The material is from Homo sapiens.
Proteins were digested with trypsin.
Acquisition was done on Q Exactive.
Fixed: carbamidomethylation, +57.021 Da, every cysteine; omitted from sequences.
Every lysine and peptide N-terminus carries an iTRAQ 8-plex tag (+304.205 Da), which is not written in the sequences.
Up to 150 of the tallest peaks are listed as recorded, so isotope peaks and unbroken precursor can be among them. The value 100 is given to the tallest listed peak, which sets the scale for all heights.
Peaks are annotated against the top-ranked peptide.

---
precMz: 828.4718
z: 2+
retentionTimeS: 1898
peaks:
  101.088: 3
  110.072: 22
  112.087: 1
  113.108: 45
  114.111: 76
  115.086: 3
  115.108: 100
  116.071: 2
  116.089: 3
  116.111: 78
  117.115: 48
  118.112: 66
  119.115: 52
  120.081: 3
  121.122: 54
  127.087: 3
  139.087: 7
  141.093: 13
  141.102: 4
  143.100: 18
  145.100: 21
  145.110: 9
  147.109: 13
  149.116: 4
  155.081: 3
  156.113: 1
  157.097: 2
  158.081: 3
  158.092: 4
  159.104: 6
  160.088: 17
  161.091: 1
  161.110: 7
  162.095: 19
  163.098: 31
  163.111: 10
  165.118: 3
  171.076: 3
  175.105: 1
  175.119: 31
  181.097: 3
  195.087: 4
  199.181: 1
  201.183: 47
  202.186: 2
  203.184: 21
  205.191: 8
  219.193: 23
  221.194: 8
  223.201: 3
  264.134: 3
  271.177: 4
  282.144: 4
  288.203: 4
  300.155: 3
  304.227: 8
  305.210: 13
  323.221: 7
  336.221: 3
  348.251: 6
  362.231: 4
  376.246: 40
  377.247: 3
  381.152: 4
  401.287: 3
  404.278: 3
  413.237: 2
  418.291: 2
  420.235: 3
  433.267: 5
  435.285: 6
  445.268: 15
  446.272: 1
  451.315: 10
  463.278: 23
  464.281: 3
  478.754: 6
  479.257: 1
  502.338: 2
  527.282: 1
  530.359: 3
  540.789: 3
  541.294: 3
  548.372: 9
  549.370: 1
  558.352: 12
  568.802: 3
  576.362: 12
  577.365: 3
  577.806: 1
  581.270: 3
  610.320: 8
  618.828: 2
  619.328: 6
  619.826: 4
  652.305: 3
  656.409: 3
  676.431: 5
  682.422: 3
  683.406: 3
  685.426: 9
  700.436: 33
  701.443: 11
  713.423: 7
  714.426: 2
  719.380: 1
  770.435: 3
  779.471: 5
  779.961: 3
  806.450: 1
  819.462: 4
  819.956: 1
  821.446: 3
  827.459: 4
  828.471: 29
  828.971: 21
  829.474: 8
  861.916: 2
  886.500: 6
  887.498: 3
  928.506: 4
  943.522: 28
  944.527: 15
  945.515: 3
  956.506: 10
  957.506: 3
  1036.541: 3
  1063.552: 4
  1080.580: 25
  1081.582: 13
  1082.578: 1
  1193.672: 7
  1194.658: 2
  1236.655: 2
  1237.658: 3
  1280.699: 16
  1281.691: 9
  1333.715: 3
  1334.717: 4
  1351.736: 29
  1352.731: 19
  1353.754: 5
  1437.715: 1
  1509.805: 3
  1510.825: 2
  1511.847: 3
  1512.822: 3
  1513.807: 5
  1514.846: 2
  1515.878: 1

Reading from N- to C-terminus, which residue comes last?
That is arginine (R).

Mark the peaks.
- 175.12: y1 +R
- 288.20: y2 +I
- 401.29: y3 +I
- 502.34: y4 +T
- 700.44: y6 +PT
- 886.50: y8 +GE
- 943.52: y9 +G
- 1080.58: y10 +H
- 540.79: y10++
- 1193.67: y11 +L
- 1280.70: y12 +S
- 376.25: b1 +A
- 463.28: b2 +S
- 576.36: b3 +L
- 713.42: b4 +H
- 770.44: b5 +G
- 956.51: b7 +GE
- 478.75: b7++
- 527.28: b8++ +P
- 577.81: b9++ +T
- 158.09: y1-NH3
- 271.18: y2-NH3
- 682.42: y6-H2O
- 683.41: y6-NH3
- 1063.55: y10-NH3
- 445.27: b2-H2O
- 558.35: b3-H2O
- 568.80: b9-H2O++
- 1237.66: b10-H2O
- 619.33: b10-H2O++
- 348.25: a1
- 435.29: a2
- 548.37: a3
- 685.43: a4
- 819.46: prec-H2O++
- 828.47: prec++
- 195.09: internal HG
- 282.14: internal PTT-H2O
- 300.16: internal PTT
- 381.15: internal HGGE
- 413.24: internal PTTI
- 110.07: imm(H)
- 112.09: imm(R-NH3)
- 305.21: whole tag
- 113.11: reporter ion
- 114.11: reporter ion
- 115.11: reporter ion
- 116.11: reporter ion
- 117.12: reporter ion
- 118.11: reporter ion
- 119.12: reporter ion
- 121.12: reporter ion
- 377.25: b1 iso1
- 446.27: b2-H2O iso1
- 464.28: b2 iso1
- 479.26: b7++ iso1
- 541.29: y10++ iso1
- 549.37: a3 iso1
- 577.37: b3 iso1
- 619.83: b10-H2O++ iso1
- 701.44: y6 iso1
- 714.43: b4 iso1
- 828.97: prec++ iso1
- 829.47: prec++ iso2
- 887.50: y8 iso1
- 944.53: y9 iso1
- 957.51: b7 iso1
- 1081.58: y10 iso1
- 1082.58: y10 iso2

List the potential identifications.
ASLHGGEPTTIIR [0.99]